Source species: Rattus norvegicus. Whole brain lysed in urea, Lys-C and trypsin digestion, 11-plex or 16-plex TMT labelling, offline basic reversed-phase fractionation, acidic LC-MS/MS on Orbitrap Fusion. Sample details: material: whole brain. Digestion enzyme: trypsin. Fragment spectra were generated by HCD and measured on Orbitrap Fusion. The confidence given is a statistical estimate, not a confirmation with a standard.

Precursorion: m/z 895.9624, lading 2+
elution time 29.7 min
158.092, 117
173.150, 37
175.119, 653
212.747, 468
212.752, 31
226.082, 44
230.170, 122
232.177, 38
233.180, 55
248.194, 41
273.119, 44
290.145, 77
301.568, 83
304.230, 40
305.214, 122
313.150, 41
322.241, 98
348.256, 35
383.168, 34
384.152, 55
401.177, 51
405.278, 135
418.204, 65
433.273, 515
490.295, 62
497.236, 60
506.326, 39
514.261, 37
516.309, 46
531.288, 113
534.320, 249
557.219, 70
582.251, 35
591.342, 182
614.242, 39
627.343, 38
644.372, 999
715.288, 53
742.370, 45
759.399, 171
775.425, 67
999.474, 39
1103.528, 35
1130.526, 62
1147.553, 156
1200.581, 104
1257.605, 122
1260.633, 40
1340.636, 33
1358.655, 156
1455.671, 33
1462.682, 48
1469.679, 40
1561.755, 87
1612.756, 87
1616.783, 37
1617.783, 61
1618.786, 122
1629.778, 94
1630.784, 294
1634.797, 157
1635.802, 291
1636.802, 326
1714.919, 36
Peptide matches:
1. (tmtpro)-QTGPSQEDILQDR (very high, 99%)
Error: -1.6 ppm | Cleavages seen: 11 of 12 | Protein match: 5-azacytidine-induced protein 2 (Azi2, Q4KMA0) | Measured neutral mass: 1789.910 Da | Order not shown by the fragments: Q6-E7
Interpreted peaks:
158.092, 117 [y1-17]
173.150, 37 [unknown]
175.119, 653 [y1]
212.747, 468 [unknown]
212.752, 31 [unknown]
226.082, 44 [unknown]
230.170, 122 [unknown]
232.177, 38 [unknown]
233.180, 55 [unknown]
248.194, 41 [unknown]
273.119, 44 [y2-17]
290.145, 77 [y2]
301.568, 83 [unknown]
304.230, 40 [unknown]
305.214, 122 [intact tag]
313.150, 41 [internal-PSQ]
322.241, 98 [unknown]
348.256, 35 [unknown]
383.168, 34 [unknown]
384.152, 55 [unknown]
401.177, 51 [y3-17]
405.278, 135 [a1]
418.204, 65 [y3]
433.273, 515 [b1]
490.295, 62 [unknown]
497.236, 60 [unknown]
506.326, 39 [a2]
514.261, 37 [y4-17]
516.309, 46 [b2-18]
531.288, 113 [y4]
534.320, 249 [b2]
557.219, 70 [internal-PSQED]
582.251, 35 [unknown]
591.342, 182 [b3]
614.242, 39 [unknown]
627.343, 38 [y5-17]
644.372, 999 [y5]
715.288, 53 [unknown]
742.370, 45 [y6-17]
759.399, 171 [y6]
775.425, 67 [b5]
999.474, 39 [y8-17]
1103.528, 35 [y9]
1130.526, 62 [b8-17]
1147.553, 156 [b8]
1200.581, 104 [y10]
1257.605, 122 [y11]
1260.633, 40 [b9]
1340.636, 33 [y12-18]
1358.655, 156 [y12]
1455.671, 33 [unknown]
1462.682, 48 [unknown]
1469.679, 40 [unknown]
1561.755, 87 [unknown]
1612.756, 87 [unknown]
1616.783, 37 [unknown]
1617.783, 61 [unknown]
1618.786, 122 [unknown]
1629.778, 94 [unknown]
1630.784, 294 [unknown]
1634.797, 157 [unknown]
1635.802, 291 [unknown]
1636.802, 326 [unknown]
1714.919, 36 [unknown]